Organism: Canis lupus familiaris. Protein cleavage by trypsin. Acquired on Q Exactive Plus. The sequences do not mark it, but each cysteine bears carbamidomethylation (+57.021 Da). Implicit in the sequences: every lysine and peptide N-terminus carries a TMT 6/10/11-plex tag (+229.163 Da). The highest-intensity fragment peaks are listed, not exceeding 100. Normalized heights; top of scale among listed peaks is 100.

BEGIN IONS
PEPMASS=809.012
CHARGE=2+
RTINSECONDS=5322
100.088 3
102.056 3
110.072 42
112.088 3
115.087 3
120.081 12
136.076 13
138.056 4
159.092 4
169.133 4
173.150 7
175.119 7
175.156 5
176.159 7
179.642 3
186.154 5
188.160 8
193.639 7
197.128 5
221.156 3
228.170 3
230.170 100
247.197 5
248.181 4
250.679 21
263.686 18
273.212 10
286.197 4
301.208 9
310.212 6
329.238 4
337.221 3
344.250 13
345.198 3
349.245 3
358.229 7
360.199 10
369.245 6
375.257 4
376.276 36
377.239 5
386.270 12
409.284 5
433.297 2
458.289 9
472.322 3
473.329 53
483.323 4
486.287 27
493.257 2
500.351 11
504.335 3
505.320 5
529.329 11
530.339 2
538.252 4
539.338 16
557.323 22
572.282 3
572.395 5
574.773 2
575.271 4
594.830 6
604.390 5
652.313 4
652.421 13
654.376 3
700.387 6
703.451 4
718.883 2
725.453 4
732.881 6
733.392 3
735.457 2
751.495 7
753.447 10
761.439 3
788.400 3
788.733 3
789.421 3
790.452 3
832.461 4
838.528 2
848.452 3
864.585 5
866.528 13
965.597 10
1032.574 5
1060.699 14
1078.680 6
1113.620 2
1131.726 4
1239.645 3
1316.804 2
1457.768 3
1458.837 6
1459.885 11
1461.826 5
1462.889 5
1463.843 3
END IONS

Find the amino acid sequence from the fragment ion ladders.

The precursor at m/z 809.012, charge 2+, has a neutral mass of 1616.009 Da.

From the C-terminus, the y series, with water plus one proton (19.018) as its origin:
y1 376.276: +357.258 = K(+229.16)
y2 539.338: +163.062 = Y
y3 652.421: +113.083 = L/I
y4 751.495: +99.074 = V
y5 864.585: +113.090 = L/I
y7 1060.699: +196.114 = possibly P + V
y8 1131.726: +71.027 = A
y10 1316.804: +185.078 = possibly A + N, or G + Q
Gap between the last y ion and the whole peptide (MH+): 300.21 = A with the terminal +229.16

The b series goes from the N-terminus, and its starting value is a proton (1.007):
b1 301.208: +300.201 = A with the terminal +229.16
b2 358.229: +57.021 = G
b3 486.287: +128.058 = Q
b4 557.323: +71.036 = A
b5 654.376: +97.053 = P
b6 753.447: +99.071 = V
b7 866.528: +113.081 = L/I
b8 965.597: +99.069 = V
b9 1078.680: +113.083 = L/I
Step from the last b ion to MH+ less water: 520.33 = possibly K(+229.16) + Y

Result: AGQAPVLVIYK, 1616.007 Da (calculated). Caveat: nothing in these steps tells L from I.

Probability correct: 0.99
What each peak is: {"136.076": "Imm-Y", "230.170": "intact tag", "273.212": "a1", "301.208": "b1", "310.212": "int(PVL)", "358.229": "b2", "376.276": "y1", "458.289": "a3", "486.287": "b3", "529.329": "a4", "539.338": "y2", "557.323": "b4", "652.421": "y3", "654.376": "b5", "725.453": "a6", "751.495": "y4", "753.447": "b6", "838.528": "a7", "864.585": "y5", "866.528": "b7", "965.597": "b8", "1060.699": "y7", "1078.680": "b9", "1131.726": "y8", "1316.804": "y10"}